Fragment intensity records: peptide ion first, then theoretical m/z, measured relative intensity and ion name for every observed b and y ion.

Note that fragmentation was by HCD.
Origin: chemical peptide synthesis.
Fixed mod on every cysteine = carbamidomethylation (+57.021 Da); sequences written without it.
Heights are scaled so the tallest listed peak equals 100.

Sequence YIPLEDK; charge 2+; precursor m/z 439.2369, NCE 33
147.113:30 y1
262.140:19 y2
277.155:9 b2
301.163:41 y5 2+
391.182:18 y3
504.266:21 y4
601.319:100 y5

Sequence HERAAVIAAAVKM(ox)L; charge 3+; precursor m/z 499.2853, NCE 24
132.102:8 y1
247.627:1 b4 2+
279.137:25 y2
283.146:4 b5 2+
289.173:3 y5 2+
324.691:7 y6 2+
332.680:38 b6 2+
360.210:10 y7 2+
389.222:84 b7 2+
407.232:18 y3
416.752:6 y8 2+
424.741:100 b8 2+
460.259:71 b9 2+
495.778:64 b10 2+
506.301:23 y4
545.312:22 b11 2+
565.284:3 b5
577.338:37 y5
609.359:20 b12 2+
615.374:2 y12 2+
648.375:40 y6
664.353:35 b6
679.895:5 y13 2+
682.877:6 b13 2+
719.412:40 y7
777.437:19 b7
832.496:5 y8
848.474:9 b8
919.511:3 b9
990.548:6 b10
1089.616:10 b11

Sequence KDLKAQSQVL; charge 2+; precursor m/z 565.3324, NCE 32
132.102:30 y1
231.170:68 y2
244.129:26 b2
342.706:4 b6 2+
357.213:46 b3
359.229:3 y3
386.222:27 b7 2+
446.261:7 y4
450.251:66 b8 2+
485.308:34 b4
499.785:56 b9 2+
556.345:26 b5
645.357:4 y6
684.404:42 b6
771.436:24 b7
773.452:15 y7
886.536:14 y8
899.495:100 b8
998.563:20 b9
1001.563:21 y9

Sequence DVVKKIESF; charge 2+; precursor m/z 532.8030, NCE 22
166.086:24 y1
215.103:75 b2
253.118:54 y2
314.171:22 b3
376.221:2 y6 2+
382.161:8 y3
406.747:9 b7 2+
425.755:100 y7 2+
442.266:2 b4
450.263:29 b8 2+
475.289:54 y8 2+
495.245:4 y4
570.361:8 b5
623.340:24 y5
683.445:14 b6
751.435:41 y6
812.488:31 b7
850.503:45 y7

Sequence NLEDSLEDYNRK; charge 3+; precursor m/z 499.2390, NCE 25
147.113:1 y1
209.132:1 y3 2+
228.134:13 b2
290.664:4 y4 2+
303.214:1 y2
348.177:2 y5 2+
357.177:3 b3
412.698:4 y6 2+
417.257:1 y3
469.241:6 y7 2+
472.204:1 b4
512.757:14 y8 2+
559.236:1 b5
570.270:32 y9 2+
580.320:4 y4
634.791:100 y10 2+
675.302:1 b11 2+
691.333:12 y11 2+
695.347:5 y5
801.362:1 b7
824.390:4 y6
937.474:1 y7
1024.506:1 y8
1139.533:1 y9

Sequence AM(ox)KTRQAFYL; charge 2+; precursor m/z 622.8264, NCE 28
132.102:18 y1
219.080:26 b2
295.165:97 y2
347.175:4 b3
402.213:31 b7 2+
475.747:62 b8 2+
513.790:20 y8 2+
557.279:39 b9 2+
587.308:11 y9 2+
604.324:20 b5
797.430:16 y6
803.419:40 b7
898.478:56 y7
950.488:100 b8
1026.573:89 y8
1113.551:17 b9

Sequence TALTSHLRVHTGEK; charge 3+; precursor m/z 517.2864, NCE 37
147.113:46 y1
173.092:89 b2
276.155:12 y2
286.145:2 y5 2+
286.176:8 b3
333.177:33 y3
413.730:2 y7 2+
434.225:46 y4
470.272:5 y8 2+
538.802:28 y9 2+
558.817:2 b10 2+
571.283:16 y5
582.318:53 y10 2+
611.315:4 b6
632.841:100 y11 2+
637.852:8 b12 2+
670.352:8 y6
689.383:88 y12 2+
724.902:26 y13 2+
826.453:14 y7
939.537:18 y8
1076.596:5 y9
1163.628:9 y10
1264.676:2 y11

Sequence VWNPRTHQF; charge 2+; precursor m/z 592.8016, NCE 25
166.086:24 y1
286.155:34 b2
294.145:37 y2
400.198:15 b3
446.233:13 b7 2+
450.228:38 y7 2+
510.262:97 b8 2+
543.267:39 y8 2+
785.405:75 y6
891.458:49 b7
899.448:100 y7